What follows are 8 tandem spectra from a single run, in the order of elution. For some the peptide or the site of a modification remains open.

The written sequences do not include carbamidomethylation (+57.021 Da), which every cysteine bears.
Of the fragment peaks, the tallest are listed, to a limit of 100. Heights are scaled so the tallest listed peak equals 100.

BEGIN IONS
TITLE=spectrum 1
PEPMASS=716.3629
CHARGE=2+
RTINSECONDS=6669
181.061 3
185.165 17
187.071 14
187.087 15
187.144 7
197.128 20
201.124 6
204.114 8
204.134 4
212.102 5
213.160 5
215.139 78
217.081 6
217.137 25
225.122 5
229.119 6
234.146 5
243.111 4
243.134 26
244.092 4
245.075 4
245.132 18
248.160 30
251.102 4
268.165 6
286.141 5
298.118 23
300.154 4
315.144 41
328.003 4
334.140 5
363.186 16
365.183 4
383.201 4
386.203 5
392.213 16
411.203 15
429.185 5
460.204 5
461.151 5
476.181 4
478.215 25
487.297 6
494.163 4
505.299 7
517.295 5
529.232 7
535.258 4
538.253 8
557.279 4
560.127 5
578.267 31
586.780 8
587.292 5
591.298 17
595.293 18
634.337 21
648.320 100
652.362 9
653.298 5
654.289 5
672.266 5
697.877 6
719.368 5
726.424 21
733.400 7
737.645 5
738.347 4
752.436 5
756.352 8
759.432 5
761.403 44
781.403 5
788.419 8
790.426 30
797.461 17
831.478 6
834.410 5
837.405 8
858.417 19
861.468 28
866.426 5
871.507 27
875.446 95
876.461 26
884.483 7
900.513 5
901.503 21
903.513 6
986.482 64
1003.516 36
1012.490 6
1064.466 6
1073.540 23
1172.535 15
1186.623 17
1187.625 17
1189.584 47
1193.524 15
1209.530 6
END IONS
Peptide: Q(+0.98)IWQNLGLDDTK
Reliability: high, 99%
Formula: C63H98N16O22
Theoretical neutral mass: 1430.7042 Da
Precursor error: +4.9 ppm
Matched intensity: 47%
Protein: Alanine--tRNA ligase, cytoplasmic (AARS1, P49588)
Observed mass: 1430.711 Da
Interpreted peaks: y6 = 648.320, y8 = 875.446, a2 = 215.139, y9-NH3 = 986.482, y10 = 1189.584, y7 = 761.403, internal WQ = 315.144, y2 = 248.160, b2 = 243.134, y4 = 478.215, y8-NH3 = 858.417, y10(2+) = 595.293, y5 = 591.298, y3 = 363.186, b3-H2O = 411.203, y10-NH3(2+) = 586.780, internal LD-CO = 201.124, internal DT = 217.081, internal LD = 229.119, internal WQN = 429.185, internal GLD = 286.141, b2-H2O = 225.122, b5-NH3 = 654.289, y4-H2O = 460.204, b5-H2O = 653.298, internal QN = 243.111

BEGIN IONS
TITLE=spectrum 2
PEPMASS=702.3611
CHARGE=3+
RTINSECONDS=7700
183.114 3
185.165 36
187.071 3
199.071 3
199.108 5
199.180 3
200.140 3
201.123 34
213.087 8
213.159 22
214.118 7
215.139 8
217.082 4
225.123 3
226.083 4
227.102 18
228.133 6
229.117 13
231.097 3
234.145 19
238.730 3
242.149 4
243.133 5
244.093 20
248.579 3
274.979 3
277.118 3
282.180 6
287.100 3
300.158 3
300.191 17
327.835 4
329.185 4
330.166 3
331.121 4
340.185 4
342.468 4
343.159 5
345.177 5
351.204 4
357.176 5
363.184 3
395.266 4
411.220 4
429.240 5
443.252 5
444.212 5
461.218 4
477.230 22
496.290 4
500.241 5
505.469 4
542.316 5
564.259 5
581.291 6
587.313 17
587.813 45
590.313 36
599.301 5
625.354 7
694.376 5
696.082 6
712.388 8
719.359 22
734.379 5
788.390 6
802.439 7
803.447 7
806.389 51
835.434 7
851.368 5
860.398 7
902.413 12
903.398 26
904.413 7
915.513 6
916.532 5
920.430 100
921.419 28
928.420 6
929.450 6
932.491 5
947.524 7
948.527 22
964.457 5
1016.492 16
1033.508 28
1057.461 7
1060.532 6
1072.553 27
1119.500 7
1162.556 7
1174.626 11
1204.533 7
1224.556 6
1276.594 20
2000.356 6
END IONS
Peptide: VLSLETSVNELNSQ(+0.98)LNESK
Reliability: high, 99%
Formula: C88H149N23O36
Theoretical neutral mass: 2104.0536 Da
Precursor error: +3.8 ppm
Matched intensity: 62%
Protein: Early endosome antigen 1 (EEA1, Q15075)
Observed mass: 2104.061 Da
Interpreted peaks: y8 = 920.430, y7 = 806.389, a2 = 185.165, y5 = 590.313, internal LS = 201.123, y9 = 1033.508, b10 = 1072.553, y8-NH3 = 903.398, y4 = 477.230, y6 = 719.359, b2 = 213.159, y11 = 1276.594, internal NE = 244.093, y2 = 234.145, b3 = 300.191, y9-NH3 = 1016.492, y8-H2O = 902.413, internal LE-CO = 215.139, b7-H2O = 712.388, internal ET-H2O = 213.087, y10 = 1162.556, internal VN = 214.118, b6-H2O = 625.354, internal LN = 228.133, b3-H2O = 282.180, internal NEL = 357.176, internal LE = 243.133, b5 = 542.316, y3-H2O = 345.177, internal VNE = 343.159, internal LSLE = 443.252, internal SQ(+0.98) = 217.082, internal NE-H2O = 226.083, b4-H2O = 395.266, internal NSQ(+0.98) = 331.121, internal SLE = 330.166, internal ET = 231.097, y3 = 363.184, internal SQ(+0.98)-H2O = 199.071, internal LS-H2O = 183.114, internal LE-H2O = 225.123, internal LN-CO = 200.140

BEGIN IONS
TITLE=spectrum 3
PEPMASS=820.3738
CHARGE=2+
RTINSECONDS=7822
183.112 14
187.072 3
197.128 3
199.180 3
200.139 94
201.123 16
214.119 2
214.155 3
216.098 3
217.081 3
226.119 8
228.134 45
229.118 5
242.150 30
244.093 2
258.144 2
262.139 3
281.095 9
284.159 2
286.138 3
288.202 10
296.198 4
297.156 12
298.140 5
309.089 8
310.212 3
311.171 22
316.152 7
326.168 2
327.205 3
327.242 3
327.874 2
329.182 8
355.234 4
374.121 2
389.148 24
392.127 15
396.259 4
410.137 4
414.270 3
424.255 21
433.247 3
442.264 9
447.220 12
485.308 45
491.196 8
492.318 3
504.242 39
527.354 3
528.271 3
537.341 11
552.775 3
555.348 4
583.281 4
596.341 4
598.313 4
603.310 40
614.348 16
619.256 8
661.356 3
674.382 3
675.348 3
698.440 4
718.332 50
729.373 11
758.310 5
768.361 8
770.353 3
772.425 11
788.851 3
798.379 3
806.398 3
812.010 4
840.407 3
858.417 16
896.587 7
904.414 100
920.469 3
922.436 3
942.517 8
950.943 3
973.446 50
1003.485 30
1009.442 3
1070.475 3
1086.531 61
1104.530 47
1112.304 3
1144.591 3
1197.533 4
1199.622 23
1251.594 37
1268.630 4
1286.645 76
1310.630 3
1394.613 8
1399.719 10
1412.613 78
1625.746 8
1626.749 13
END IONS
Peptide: N(+0.98)ICFTVWDVGGQDK
Reliability: high, 99%
Formula: C72H106N18O24S
Theoretical neutral mass: 1638.7348 Da
Precursor error: -1.1 ppm
Matched intensity: 36%
Protein: ADP-ribosylation factor 5 (ARF5, P84085)
Observed mass: 1638.733 Da
Interpreted peaks: y8 = 904.414, y10-H2O = 1086.531, y7 = 718.332, y10 = 1104.530, y6 = 603.310, y5 = 504.242, y11 = 1251.594, y9 = 1003.485, b3 = 389.148, a2 = 201.123, y4 = 447.220, y12-NH3 = 1394.613, b5-H2O = 619.256, b2 = 229.118, y2 = 262.139, y10(2+) = 552.775, internal VGG = 214.119

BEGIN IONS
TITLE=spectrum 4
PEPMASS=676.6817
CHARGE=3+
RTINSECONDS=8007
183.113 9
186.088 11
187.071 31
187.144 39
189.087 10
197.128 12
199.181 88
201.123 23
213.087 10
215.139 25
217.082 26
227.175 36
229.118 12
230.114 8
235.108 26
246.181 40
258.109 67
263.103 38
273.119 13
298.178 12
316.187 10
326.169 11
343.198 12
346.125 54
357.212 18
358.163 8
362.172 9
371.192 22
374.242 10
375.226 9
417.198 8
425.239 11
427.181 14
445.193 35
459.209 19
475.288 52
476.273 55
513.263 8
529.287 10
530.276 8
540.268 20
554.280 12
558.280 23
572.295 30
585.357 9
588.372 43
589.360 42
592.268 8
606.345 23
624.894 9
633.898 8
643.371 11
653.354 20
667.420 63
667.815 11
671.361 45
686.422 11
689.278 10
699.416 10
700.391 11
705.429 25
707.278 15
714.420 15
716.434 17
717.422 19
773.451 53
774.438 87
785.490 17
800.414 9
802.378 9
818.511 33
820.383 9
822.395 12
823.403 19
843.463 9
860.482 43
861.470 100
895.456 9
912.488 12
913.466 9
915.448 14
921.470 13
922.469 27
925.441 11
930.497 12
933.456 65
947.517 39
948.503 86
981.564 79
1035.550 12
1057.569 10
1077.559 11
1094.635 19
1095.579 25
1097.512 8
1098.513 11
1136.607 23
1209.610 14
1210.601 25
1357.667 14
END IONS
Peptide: LLSEEVFDFSSGQITQ(+0.98)VK
Reliability: medium, 65%
Other candidates: LLSEEVFDFSSGQ(+0.98)ITQVK (very low, 30%)
Protein: Exportin-1 (XPO1, O14980)
Observed mass: 2027.023 Da
Interpreted peaks for the leading candidate: y8 = 861.470, a2 = 199.181, y7 = 774.438, y9 = 948.503, b8 = 933.456, y4 = 476.273, internal SEE = 346.125, b6 = 671.361, y5 = 589.360, y2 = 246.181, b2 = 227.175, internal SEEV = 445.193, b5 = 572.295, y10 = 1095.579, y11 = 1210.601, b6-H2O = 653.354, y6 = 717.422, internal LSEE = 459.209, y3-H2O = 357.212, y12 = 1357.667, b8-H2O = 915.448, internal SGQ = 273.119, b5-H2O = 554.280, y9-H2O = 930.497, internal QIT = 343.198, y6-NH3 = 700.391, a6 = 643.371, y10-H2O = 1077.559, b4-H2O = 425.239, b7-H2O = 800.414, y3 = 375.226, y8-H2O = 843.463, internal VFD = 362.172, internal EEV = 358.163

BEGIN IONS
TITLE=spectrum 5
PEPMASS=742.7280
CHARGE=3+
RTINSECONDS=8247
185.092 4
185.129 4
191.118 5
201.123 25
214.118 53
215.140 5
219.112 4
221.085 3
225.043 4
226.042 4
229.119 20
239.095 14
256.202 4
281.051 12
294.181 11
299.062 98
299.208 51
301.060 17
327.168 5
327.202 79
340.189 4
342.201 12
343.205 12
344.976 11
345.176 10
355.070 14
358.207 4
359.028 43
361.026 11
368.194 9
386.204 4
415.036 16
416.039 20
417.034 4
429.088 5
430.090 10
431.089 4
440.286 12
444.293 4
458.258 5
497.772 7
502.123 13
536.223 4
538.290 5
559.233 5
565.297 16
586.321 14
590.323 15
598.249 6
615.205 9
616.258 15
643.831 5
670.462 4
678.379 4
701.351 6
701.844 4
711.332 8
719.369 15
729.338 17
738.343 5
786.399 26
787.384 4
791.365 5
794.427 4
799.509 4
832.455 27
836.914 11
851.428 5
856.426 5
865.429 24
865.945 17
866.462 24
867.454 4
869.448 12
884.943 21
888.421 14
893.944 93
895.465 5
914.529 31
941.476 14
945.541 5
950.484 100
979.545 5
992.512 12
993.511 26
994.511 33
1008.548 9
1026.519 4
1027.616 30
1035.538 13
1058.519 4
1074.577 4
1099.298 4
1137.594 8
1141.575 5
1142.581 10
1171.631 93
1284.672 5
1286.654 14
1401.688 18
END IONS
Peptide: (+43.01)-IGIIGGTGLDDPEILEGRTEK
Reliability: high, 99%
Formula: C95H160N26O35
Theoretical neutral mass: 2225.1539 Da
Precursor error: +3.7 ppm
Matched intensity: 49%
Protein: S-methyl-5'-thioadenosine phosphorylase (MTAP, Q13126)
Observed mass: 2225.162 Da
Interpreted peaks: y18(2+) = 950.484, y17(2+) = 893.944, y10 = 1171.631, b3 = 327.202, b2 = 214.118, a3 = 299.208, y7 = 832.455, y14(2+) = 786.399, internal LD-CO = 201.123, y16(2+) = 865.429, y17-H2O(2+) = 884.943, internal LD = 229.119, y12 = 1401.688, y5 = 590.323, y6 = 719.369, y10(2+) = 586.321, y18-H2O(2+) = 941.476, y11 = 1286.654, y20(2+) = 1035.538, b4 = 440.286, y15(2+) = 836.914, y12(2+) = 701.351, y16-H2O(2+) = 856.426, y11(2+) = 643.831, y8 = 945.541, internal PEI = 340.189, y20-H2O(2+) = 1026.519, y9 = 1074.577

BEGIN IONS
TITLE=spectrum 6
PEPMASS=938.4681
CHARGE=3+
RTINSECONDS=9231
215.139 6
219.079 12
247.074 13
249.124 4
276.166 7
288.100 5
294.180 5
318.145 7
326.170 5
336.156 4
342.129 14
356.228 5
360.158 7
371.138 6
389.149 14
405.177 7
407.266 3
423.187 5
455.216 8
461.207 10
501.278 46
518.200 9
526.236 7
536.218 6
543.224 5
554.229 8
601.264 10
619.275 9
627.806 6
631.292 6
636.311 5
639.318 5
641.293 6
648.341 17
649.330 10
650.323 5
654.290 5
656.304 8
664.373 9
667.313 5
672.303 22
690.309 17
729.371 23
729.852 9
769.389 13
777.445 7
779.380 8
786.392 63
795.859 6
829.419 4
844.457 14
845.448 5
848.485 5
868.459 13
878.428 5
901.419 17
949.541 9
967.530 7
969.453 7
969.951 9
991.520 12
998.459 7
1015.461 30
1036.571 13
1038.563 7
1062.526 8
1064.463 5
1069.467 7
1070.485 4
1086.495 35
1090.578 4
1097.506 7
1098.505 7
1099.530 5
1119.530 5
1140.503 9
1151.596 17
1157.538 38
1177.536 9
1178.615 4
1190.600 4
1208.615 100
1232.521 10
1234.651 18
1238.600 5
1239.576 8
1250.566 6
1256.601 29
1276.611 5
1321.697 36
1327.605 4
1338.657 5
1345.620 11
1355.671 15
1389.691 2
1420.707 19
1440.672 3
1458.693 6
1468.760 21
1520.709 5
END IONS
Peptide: N(+0.98)MITGTAPLDGCILVVAANDGPMPQTR
Reliability: high, 99%
Formula: C118H197N33O40S3
Theoretical neutral mass: 2812.3558 Da
Precursor error: +9.5 ppm
Matched intensity: 44%
Protein: Elongation factor Tu, mitochondrial (TUFM, P49411)
Observed mass: 2812.382 Da
Interpreted peaks: y7 = 786.392, y4 = 501.278, y11 = 1157.538, y10 = 1086.495, y12 = 1256.601, y6 = 729.371, b7-H2O = 672.303, y14 = 1468.760, y8 = 901.419, b7 = 690.309, y13 = 1355.671, b2 = 247.074, a2 = 219.079, b13 = 1345.620, b12 = 1232.521, b4 = 461.207, b6-H2O = 601.264, y11-NH3 = 1140.503, b6 = 619.275, internal PLDGCI = 656.304, y12-NH3 = 1239.576, y20(2+) = 1062.526, y10-NH3 = 1069.467, b3 = 360.158, y2 = 276.166, b10-NH3 = 998.459, b14 = 1458.693, internal IT = 215.139, internal PLD = 326.170, y12-H2O = 1238.600, internal PLDGC = 543.224, y13-NH3 = 1338.657, b13-H2O = 1327.605, b14-H2O = 1440.672

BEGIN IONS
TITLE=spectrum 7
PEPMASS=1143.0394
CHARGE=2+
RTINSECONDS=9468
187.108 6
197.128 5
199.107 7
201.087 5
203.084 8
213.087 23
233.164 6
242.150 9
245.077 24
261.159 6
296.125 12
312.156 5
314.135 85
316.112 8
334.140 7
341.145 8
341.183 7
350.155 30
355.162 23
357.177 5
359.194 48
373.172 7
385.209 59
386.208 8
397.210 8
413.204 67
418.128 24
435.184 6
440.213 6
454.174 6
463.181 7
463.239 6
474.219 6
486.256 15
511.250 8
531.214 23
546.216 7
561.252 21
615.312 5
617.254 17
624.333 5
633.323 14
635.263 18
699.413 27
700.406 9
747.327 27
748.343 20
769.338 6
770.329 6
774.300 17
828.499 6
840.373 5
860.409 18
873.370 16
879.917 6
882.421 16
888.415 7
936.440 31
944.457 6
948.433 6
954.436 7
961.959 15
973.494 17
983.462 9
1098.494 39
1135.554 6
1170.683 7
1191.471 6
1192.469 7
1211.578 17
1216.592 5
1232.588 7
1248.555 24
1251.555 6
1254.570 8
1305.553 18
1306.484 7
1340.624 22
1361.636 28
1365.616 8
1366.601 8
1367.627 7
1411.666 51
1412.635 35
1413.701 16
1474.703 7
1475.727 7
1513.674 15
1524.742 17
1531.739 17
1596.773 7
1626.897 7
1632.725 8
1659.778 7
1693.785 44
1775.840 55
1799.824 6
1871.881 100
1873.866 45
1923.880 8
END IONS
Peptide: PTDVPDQGLLCDLLWSDPDK at M+1
Reliability: fairly high, 90%
Formula: C100H154N24O35S
Theoretical neutral mass: 2283.0729 Da
Matched intensity: 38%
Observed mass: 2284.064 Da (M+1 peak)
Interpreted peaks: y16 = 1871.881, b3 = 314.135, b4 = 413.204, a4 = 385.209, y3 = 359.194, y16(2+) = 936.440, y11 = 1361.636, y6 = 747.327, y10 = 1248.555, y5 = 561.252, y7 = 860.409, y13 = 1531.739, y8 = 973.494, b3-H2O = 296.125, internal PDQGL = 511.250, internal PDQ = 341.145, y14 = 1659.778, b2 = 199.107, y12 = 1474.703, y3-H2O = 341.183, internal VPDQ = 440.213, y4 = 474.219, internal PDQGLL = 624.333, internal DVP = 312.156

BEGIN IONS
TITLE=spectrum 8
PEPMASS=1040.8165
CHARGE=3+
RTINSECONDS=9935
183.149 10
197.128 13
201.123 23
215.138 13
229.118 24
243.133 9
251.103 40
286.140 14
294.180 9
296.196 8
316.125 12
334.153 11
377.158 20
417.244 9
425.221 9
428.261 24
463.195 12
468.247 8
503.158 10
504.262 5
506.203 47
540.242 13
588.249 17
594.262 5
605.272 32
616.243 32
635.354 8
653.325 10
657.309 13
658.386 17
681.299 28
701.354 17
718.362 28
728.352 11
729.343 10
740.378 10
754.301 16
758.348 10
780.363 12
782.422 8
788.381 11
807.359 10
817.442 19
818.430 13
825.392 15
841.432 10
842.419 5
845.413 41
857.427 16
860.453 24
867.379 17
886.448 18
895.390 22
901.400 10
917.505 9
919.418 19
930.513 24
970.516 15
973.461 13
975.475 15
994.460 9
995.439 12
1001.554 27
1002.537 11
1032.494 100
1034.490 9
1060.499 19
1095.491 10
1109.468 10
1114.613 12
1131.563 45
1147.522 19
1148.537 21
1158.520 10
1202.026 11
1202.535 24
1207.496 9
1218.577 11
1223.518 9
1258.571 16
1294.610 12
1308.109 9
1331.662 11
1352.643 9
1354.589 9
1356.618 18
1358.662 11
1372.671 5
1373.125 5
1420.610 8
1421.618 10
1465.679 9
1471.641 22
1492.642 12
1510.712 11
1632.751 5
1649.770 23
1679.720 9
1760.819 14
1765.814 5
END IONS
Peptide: (+43.01)-FWEVISDEHGIDPSGNYVGDSDLQLER
Reliability: high, 99%
Formula: C136H198N36O49
Theoretical neutral mass: 3119.4108 Da
Precursor error: +5.4 ppm
Matched intensity: 35%
Protein: Tubulin beta-3 chain (TUBB3, Q13509)
Observed mass: 3119.428 Da
Interpreted peaks: y9 = 1032.494, b3 = 506.203, y10 = 1131.563, b4 = 605.272, b5 = 718.362, y7 = 860.453, y22(2+) isotope = 1202.535, y15 = 1649.770, b12 = 1471.641, b2 = 377.158, b11 = 1356.618, y5 = 658.386, y23(2+) = 1258.571, y8 = 975.475, y15(2+) = 825.392, internal GID = 286.140, y11 = 1294.610, b17(2+) = 995.439, y22(2+) = 1202.026, y21(2+) = 1158.520, b22-NH3(2+) = 1223.518, y13 = 1465.679, y3 = 417.244, y24(2+) = 1308.109, y15-NH3 = 1632.751

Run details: The sample under study is from Homo sapiens. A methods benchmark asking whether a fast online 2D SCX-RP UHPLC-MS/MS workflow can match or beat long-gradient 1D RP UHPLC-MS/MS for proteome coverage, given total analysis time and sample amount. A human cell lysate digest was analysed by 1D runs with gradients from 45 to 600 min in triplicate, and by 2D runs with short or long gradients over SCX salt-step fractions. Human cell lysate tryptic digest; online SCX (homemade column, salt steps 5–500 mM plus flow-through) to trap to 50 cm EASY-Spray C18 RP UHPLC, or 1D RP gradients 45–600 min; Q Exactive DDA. Sample conditions: run type: fraction series; material: cell lysate tryptic digest; method: 2D SCX-RP UHPLC-MS/MS, long gradients; fraction: SCX 10 mM salt step. Enzyme: trypsin. The fragmentation method was HCD.